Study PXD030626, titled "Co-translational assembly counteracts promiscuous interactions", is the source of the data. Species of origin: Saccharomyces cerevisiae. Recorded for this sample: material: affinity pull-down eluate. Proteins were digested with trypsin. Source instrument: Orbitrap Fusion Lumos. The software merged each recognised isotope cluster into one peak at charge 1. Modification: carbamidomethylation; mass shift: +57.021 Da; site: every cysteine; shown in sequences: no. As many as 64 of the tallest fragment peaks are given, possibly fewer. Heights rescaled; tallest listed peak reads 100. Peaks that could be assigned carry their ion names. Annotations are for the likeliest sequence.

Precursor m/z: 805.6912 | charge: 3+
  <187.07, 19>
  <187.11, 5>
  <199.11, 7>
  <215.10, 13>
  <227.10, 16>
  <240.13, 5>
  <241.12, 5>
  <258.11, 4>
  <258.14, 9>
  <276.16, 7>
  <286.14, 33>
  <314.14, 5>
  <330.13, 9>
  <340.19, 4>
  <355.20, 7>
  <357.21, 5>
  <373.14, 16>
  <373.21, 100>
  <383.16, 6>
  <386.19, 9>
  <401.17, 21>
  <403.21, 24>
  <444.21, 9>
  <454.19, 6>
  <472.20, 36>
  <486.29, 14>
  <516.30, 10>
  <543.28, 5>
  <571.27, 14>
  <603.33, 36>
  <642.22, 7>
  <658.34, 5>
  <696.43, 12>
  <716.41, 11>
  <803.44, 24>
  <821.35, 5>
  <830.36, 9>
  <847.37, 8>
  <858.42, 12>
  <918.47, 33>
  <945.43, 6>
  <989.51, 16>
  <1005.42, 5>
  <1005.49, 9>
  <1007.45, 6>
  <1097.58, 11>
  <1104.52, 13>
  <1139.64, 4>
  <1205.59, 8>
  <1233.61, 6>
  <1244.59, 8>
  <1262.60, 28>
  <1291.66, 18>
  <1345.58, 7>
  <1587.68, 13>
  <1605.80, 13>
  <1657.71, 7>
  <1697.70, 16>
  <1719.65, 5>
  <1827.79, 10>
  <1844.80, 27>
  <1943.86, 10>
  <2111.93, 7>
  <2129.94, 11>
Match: unidentified